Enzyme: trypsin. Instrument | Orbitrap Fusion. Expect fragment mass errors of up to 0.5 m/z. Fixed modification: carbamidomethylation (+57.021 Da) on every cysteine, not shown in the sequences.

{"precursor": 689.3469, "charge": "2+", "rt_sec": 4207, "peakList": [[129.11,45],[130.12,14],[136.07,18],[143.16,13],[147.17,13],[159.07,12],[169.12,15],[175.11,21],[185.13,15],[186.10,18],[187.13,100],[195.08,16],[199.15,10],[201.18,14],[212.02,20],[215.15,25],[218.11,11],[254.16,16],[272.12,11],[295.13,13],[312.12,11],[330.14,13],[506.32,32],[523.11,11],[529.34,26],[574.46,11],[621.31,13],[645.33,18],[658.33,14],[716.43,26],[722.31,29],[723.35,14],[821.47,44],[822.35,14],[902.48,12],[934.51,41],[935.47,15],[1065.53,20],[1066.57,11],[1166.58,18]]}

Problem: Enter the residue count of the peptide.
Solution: 12 residues long.

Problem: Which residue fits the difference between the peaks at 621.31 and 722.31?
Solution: Here the gap is 101.00, a match for threonine (T) with its residue mass of 101.05.

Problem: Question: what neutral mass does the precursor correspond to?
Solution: In daltons, 1376.679, from (m/z − 1.00728) × 2.

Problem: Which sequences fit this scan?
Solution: NPTMLVTDISMR (confident, 99%)

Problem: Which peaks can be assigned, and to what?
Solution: 175.11 y1; 195.08 b2-NH3; 212.02 b2; 295.13 b3-H2O; 506.32 y4; 529.34 a5; 621.31 y5; 722.31 y6; 723.35 y6 M+1; 821.47 y7; 822.35 y7 M+1; 934.51 y8; 935.47 y8 M+1; 1065.53 y9; 1066.57 y9 M+1; 1166.58 y10

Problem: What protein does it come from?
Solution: Catalase-peroxidase 2 (katG2, A0QXX7), residues 383 to 394.

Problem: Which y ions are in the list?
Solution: y1, y4, y5, y6, y7, y8, y9 and y10.

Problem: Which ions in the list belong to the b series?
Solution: b2.

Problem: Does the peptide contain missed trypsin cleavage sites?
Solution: No, none.